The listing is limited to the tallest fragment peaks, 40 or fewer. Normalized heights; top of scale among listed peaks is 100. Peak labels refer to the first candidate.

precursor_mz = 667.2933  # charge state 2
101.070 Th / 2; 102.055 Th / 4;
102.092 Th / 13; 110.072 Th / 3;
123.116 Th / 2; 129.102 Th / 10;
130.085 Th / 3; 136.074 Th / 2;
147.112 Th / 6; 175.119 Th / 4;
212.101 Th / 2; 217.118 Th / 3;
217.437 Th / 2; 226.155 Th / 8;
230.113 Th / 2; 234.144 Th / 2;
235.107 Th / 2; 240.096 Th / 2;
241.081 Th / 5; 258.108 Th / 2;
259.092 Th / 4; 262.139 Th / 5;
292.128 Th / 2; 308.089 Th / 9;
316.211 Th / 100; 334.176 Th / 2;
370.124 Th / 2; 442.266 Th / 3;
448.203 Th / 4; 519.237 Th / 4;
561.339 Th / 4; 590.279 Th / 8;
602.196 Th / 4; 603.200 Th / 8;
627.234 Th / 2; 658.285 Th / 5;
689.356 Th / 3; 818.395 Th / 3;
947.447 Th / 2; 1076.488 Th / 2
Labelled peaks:
y1 +K 147.112
y2 +D 262.139
y4 +GE 448.203
y5 +A 519.237
y6 +A 590.279
y7 +V 689.356
y8 +E 818.395
y9 +E 947.447
y10 +E 1076.488
b2 +QE 258.108
y1-H2O 129.102
y1-NH3 130.085
b2-H2O 240.096
b2-NH3 241.081
b3-NH3 370.124
b5-H2O 627.234
a1 101.070
a2 230.113
prec-H2O^2 658.285
imm(E) 102.055
Assignment: QEEEEVAAGEDK
Reliability: 0.99
Other candidates: none
Modifications: none
Formula: C53H84N14O26
Theoretical neutral mass: 1332.5681 Da
Bond coverage: 9 of 11
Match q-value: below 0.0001
Organism: Danio rerio
Observed mass: 1332.572 Da
Residues whose order the peaks leave open: Q1-E2, G9-E10

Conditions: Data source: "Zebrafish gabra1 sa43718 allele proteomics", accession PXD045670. The sample under study is from Danio rerio. The sample: material: whole brain homogenate. The peptides result from digestion with trypsin. The measurements were made on Q Exactive.